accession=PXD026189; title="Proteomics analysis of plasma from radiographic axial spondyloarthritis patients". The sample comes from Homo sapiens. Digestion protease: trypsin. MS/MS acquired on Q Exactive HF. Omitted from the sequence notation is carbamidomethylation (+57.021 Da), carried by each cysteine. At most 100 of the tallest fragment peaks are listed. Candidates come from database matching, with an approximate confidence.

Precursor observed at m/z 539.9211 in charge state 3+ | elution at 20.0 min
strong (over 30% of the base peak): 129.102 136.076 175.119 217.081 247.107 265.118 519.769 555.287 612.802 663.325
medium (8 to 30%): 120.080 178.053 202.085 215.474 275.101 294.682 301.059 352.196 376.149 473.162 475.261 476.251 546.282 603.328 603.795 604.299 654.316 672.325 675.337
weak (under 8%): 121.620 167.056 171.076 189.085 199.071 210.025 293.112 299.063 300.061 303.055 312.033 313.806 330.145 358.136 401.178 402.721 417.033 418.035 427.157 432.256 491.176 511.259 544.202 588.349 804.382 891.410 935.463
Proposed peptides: {"EYTDASFTN[Deamidated]RKER": "99%"}
PTMs: deamidation on N9; Elemental formula: C68H104N20O26; Mass error: -1.0 ppm; Matched intensity: 64%; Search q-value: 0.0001; Source protein: Ceruloplasmin (CP, P00450); Location: 427-439; Protein's organism: Homo sapiens; Observed mass: 1616.741 Da; Order taken from the database: E1-Y2, K11-E12
What each peak is:
120.08,immonium F
136.08,immonium Y
175.12,y1
189.09,internal-TD-CO
199.07,internal-TD-H2O
217.08,internal-TD
265.12,a2
275.10,b2-H2O
293.11,b2
294.68,y4++
352.20,y5++
376.15,b3-H2O
402.72,y6++
432.26,y3
476.25,y7++
491.18,b4-H2O
511.26,y8-NH3++
519.77,y8++
546.28,y9-H2O++
555.29,y9++
603.80,y10-H2O++
612.80,y10++
654.32,y11-H2O++
663.33,y11++